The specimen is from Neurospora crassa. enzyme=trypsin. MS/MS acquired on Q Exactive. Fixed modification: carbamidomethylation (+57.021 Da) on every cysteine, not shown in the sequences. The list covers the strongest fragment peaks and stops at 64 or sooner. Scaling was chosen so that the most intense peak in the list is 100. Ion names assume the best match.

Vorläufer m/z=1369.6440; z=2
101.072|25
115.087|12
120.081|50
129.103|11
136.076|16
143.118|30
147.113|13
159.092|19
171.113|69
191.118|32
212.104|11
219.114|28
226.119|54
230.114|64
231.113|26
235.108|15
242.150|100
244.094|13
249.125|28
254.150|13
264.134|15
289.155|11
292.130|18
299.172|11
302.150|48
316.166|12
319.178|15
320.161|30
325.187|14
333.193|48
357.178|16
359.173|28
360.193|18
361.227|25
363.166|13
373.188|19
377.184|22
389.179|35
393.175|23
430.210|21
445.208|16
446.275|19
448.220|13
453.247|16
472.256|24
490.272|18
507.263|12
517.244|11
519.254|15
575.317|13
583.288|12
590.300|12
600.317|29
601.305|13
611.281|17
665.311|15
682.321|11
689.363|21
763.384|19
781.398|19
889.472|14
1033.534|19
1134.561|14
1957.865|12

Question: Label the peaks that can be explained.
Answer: y1 +K = 147.113; y2 +W = 333.193; y3 +L = 446.275; y4 +E = 575.317; y5 +N = 689.363; y7 +SL = 889.472; y9 +GS = 1033.534; y10 +T = 1134.561; y17 = 1957.865; b2 +AV = 171.113; b3 +A = 242.150; b5 +FT = 490.272; b7 +QY = 781.398; y1-H2O = 129.103; y2-NH3 = 316.166; b5-H2O = 472.256; b6-H2O = 600.317; b6-NH3 = 601.305; b7-H2O = 763.384; a2 = 143.118; internal AF-CO = 191.118; internal TQ-H2O = 212.104; internal AF = 219.114; internal PQ = 226.119; internal TQ = 230.114; internal FT-H2O = 231.113; internal NE = 244.094; internal FT = 249.125; internal QY-CO = 264.134; internal QY = 292.130; internal AFT-H2O = 302.150; internal AFT = 320.161; internal LNE = 357.178; internal FTQ-H2O = 359.173; internal FTQ = 377.184; internal TQY = 393.175; internal AFTQ = 448.220; internal QYPQ = 517.244; immonium Q = 101.072; immonium F = 120.081; immonium Y = 136.076; immonium W = 159.092

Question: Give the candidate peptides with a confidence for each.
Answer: AVAFTQYPQYSCSTTGSSLNELWK [0.99]

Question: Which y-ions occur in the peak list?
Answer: y1, y2, y3, y4, y5, y7, y9, y10 and y17.

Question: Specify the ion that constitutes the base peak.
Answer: m/z 242.150 corresponds to b3, i.e. the first 3 residues (AVA), charge 1+.

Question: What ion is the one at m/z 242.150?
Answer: The signal at m/z 242.150 corresponds to b3, namely the first 3 residues (AVA), charge 1+.